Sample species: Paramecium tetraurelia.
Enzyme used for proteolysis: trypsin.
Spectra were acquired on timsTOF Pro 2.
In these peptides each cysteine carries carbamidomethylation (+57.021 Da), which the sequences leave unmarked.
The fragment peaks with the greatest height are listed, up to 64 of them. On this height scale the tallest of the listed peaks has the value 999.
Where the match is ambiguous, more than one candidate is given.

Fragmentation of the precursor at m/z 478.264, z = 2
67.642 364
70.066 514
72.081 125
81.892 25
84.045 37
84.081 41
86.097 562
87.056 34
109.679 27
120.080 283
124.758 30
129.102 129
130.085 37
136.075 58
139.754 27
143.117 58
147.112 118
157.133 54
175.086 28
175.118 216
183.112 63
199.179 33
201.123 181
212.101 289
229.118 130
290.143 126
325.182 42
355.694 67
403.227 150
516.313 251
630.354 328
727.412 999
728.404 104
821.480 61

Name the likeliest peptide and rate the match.
LDPNILDR - 0.99

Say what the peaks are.
70.066  immonium P
86.097  immonium L/I
87.056  immonium N
175.118  y1
201.123  a2
212.101  PN internal
229.118  b2
290.143  y2
355.694  y6-NH3 2+
403.227  y3
516.313  y4
630.354  y5
727.412  y6

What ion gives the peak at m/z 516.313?
At m/z 516.313 the ion is y4, which denotes the last 4 residues (ILDR), charge 1+.

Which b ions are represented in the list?
b2.

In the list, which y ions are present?
y1, y2, y3, y4, y5 and y6.

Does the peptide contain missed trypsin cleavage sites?
There are none.